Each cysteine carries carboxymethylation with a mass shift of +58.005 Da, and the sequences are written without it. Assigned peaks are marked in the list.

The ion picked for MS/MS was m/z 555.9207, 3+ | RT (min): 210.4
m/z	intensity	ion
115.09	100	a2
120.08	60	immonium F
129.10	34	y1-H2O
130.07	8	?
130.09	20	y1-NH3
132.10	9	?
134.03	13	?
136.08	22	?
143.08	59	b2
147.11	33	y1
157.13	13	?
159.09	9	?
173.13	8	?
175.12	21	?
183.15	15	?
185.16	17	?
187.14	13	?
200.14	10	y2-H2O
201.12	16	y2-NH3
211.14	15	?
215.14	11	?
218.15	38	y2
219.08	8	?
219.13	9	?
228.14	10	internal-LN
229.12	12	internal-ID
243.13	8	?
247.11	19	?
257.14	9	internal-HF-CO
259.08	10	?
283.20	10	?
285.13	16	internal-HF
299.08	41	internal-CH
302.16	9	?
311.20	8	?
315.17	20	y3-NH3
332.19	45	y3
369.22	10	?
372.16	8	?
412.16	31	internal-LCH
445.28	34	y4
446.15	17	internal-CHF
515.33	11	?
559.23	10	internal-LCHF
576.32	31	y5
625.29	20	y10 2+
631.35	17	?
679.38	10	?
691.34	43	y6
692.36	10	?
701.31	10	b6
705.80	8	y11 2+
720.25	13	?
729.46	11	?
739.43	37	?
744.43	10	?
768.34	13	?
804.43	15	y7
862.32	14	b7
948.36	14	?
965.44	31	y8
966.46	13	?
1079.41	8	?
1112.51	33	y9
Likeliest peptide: AALCHFCIDMLNAK, 0.99
PTMs: only the fixed ones
Formula: C71H112N18O22S3
Calculated mass: 1664.7361 Da
Precursor mass error: +2.5 ppm
Matched intensity: 65%
Bonds covered: 12 of 13
Precursor neutral mass: 1664.740 Da
Residues the ladder does not order: none

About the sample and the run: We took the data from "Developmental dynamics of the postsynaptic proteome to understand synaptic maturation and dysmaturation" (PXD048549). The study's record names Callithrix jacchus and Mus musculus. Experimental condition: health: normal; time: adult; extract: postsynaptic density fraction. Proteolysis was carried out with trypsin. Spectra from Q Exactive HF-X, fragmentation method HCD.